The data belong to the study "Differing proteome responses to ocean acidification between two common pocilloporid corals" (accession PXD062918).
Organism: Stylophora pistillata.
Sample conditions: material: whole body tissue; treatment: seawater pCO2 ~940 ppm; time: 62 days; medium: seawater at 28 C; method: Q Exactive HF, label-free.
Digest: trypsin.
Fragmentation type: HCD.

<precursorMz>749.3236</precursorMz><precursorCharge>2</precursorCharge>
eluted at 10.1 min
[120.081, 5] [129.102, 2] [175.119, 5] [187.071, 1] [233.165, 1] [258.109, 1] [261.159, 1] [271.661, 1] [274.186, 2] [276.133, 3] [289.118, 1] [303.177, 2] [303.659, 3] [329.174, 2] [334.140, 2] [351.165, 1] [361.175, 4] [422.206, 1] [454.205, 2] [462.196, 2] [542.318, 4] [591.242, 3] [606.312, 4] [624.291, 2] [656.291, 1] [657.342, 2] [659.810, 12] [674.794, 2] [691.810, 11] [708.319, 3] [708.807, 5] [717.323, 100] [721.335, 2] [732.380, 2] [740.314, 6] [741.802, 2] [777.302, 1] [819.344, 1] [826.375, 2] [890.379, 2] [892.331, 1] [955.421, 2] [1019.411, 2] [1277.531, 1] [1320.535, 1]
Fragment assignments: 120.081 F immonium; 175.119 y1; 187.071 b2; 303.177 y2; 334.140 b3; 422.206 y7-CH4SO 2+; 454.205 y7 2+; 462.196 b4; 542.318 y4-CH4SO; 591.242 b5; 606.312 y4; 624.291 y10-CH4SO 2+; 656.291 y10 2+; 657.342 y5-CH4SO; 659.810 y11-CH4SO 2+; 691.810 y11 2+; 717.323 p-CH4SO 2+; 721.335 y5; 740.314 p-H2O 2+; 777.302 b7; 819.344 y6-NH3; 890.379 y7-NH3; 892.331 b8; 1019.411 y8-NH3
Likeliest peptide: DAFQEADDM[Oxidation]RQR
Confidence: high, 99%
Could also be: none found
Chemical formula: C59H92N20O24S; Calculated monoisotopic mass: 1496.6314 Da; Precursor error: +0.8 ppm; Intensity explained: 80%; Bond coverage: 9 of 11; Protein: Myosin-10 (Myh10, A0A2B4SU04); Protein positions: 956-967; Organism: Stylophora pistillata; Measured neutral mass: 1496.633 Da